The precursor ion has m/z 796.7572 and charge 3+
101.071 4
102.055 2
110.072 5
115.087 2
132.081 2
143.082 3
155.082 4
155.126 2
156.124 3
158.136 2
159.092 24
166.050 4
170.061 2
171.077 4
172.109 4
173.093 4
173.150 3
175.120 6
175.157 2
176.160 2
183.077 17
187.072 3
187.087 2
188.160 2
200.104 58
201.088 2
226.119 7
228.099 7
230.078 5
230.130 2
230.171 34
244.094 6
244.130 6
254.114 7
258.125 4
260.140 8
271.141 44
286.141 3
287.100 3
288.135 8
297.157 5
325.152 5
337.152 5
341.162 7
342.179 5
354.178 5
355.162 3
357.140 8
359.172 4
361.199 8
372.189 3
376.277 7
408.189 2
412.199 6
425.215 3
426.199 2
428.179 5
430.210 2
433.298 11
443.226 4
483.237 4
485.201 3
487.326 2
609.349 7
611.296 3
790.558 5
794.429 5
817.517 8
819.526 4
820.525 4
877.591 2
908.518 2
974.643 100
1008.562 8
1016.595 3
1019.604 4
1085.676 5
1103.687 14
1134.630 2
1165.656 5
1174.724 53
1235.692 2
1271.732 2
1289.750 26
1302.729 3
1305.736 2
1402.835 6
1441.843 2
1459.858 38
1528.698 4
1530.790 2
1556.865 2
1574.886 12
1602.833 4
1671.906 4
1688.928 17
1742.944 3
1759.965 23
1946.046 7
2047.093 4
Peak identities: 376.277 -> y1 +K(+229.16); 433.298 -> y2 +G; 790.558 -> y3 +K(+229.16); 877.591 -> y4 +S; 974.643 -> y5 +P; 1103.687 -> y6 +E; 1174.724 -> y7 +A; 1289.750 -> y8 +D; 1402.835 -> y9 +L; 1459.858 -> y10 +G; 1574.886 -> y11 +D; 1688.928 -> y12 +N; 1759.965 -> y13 +A; 1946.046 -> y14 +W; 2047.093 -> y15 +T; 200.104 -> b2 +AQ; 271.141 -> b3 +A; 342.179 -> b4 +A; 443.226 -> b5 +T; 1085.676 -> y6-H2O; 1271.732 -> y8-H2O; 1441.843 -> y10-H2O; 1556.865 -> y11-H2O; 1671.906 -> y12-NH3; 1742.944 -> y13-NH3; 183.077 -> b2-NH3; 254.114 -> b3-NH3; 325.152 -> b4-NH3; 425.215 -> b5-H2O; 426.199 -> b5-NH3; 611.296 -> b6-H2O; 172.109 -> a2; 115.087 -> int. AA-CO; 143.082 -> int. AA; 155.082 -> int. AT-H2O; 173.093 -> int. AT; 187.072 -> int. DA; 201.088 -> int. AE; 226.119 -> int. AAT-H2O; 230.078 -> int. ND; 230.130 -> int. WA-CO; 244.130 -> int. AAT; 258.125 -> int. WA; 260.140 -> int. TW-CO; 286.141 -> int. DGL; 287.100 -> int. NDG; 288.135 -> int. TW; 341.162 -> int. ATW-H2O; 359.172 -> int. ATW; 372.189 -> int. QAAT; 430.210 -> int. AATW; 101.071 -> Imm-Q; 102.055 -> Imm-E; 159.092 -> Imm-W; 230.171 -> tag ion
Suggested sequence: AQAATWANDGLDAEPSK(+229.16)GK(+229.16) (confidence 0.99)
Modified residues: a TMT 6/10/11-plex tag on K17 and a TMT 6/10/11-plex tag on K19 | Monoisotopic mass: 2387.2487 Da | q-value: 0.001 | Taxon: Homo sapiens | Residues the ladder does not order: A1-Q2

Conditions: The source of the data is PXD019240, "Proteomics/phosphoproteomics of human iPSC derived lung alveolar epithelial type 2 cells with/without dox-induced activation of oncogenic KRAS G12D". The material is from Homo sapiens. The protease used was trypsin. The measurements were made on Q Exactive HF-X. Note that fragments of known charge are reported as if singly charged.